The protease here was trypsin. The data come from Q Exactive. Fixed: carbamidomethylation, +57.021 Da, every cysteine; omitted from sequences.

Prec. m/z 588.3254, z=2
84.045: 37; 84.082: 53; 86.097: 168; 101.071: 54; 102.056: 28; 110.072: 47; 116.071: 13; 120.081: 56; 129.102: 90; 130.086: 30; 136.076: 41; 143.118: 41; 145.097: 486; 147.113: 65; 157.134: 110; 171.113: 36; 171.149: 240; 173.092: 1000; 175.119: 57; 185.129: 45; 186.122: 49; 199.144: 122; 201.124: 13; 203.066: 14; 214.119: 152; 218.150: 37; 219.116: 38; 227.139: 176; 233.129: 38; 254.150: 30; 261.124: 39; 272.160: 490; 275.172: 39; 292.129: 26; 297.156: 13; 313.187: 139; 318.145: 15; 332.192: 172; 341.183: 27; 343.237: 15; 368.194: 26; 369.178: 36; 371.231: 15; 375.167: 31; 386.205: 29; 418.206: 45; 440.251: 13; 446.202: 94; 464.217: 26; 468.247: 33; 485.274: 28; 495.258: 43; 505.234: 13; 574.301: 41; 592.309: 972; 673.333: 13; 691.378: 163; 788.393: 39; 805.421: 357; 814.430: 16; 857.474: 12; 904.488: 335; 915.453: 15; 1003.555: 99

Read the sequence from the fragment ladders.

The precursor ion at m/z 588.3254 carries charge 2+, so its neutral mass is 1174.636 Da.

Starting from water plus a proton (19.018), the y series reads from the C-terminus:
y1 147.113: +128.095 = K
y2 218.150: +71.037 = A
y3 275.172: +57.022 = G
y4 332.192: +57.020 = G
y5 495.258: +163.066 = Y
y6 592.309: +97.051 = P
y7 691.378: +99.069 = V
y8 805.421: +114.043 = N
y9 904.488: +99.067 = V
y10 1003.555: +99.067 = V
What remains between the final y ion and the whole peptide (MH+)? 172.09 = a gap, perhaps A + T

b series, read from the N-terminus, starting from a proton (1.007):
b2 173.092: +172.085 = a gap, perhaps A + T
b3 272.160: +99.068 = V
b4 371.231: +99.071 = V
b5 485.274: +114.043 = N

The steps fix (172.085 Da)VVNVPYGGAK, where a mass stands for residues that they leave open.

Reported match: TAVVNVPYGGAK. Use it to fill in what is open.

TA weighs 172.085, for the gap of 172.085.
Its calculated mass is 1174.635 Da, and the precursor gives 1174.636.

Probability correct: 99%
Labelled peaks:
* 147.113 = y1
* 218.150 = y2
* 275.172 = y3
* 332.192 = y4
* 495.258 = y5
* 592.309 = y6
* 691.378 = y7
* 805.421 = y8
* 904.488 = y9
* 1003.555 = y10
* 173.092 = b2
* 272.160 = b3
* 371.231 = b4
* 485.274 = b5
* 129.102 = y1-H2O
* 130.086 = y1-NH3
* 201.124 = y2-NH3
* 788.393 = y8-NH3
* 254.150 = b3-H2O
* 468.247 = b5-NH3
* 145.097 = a2
* 343.237 = a4
* 143.118 = internal-AV-CO
* 171.113 = internal-AV
* 171.149 = internal-VV-CO
* 186.122 = internal-VN-CO
* 199.144 = internal-VV
* 214.119 = internal-VN
* 233.129 = internal-PY-CO
* 261.124 = internal-PY
* 313.187 = internal-VVN
* 318.145 = internal-PYG
* 375.167 = internal-PYGG
* 446.202 = internal-PYGGA
* 84.082 = immonium K-NH3
* 136.076 = immonium Y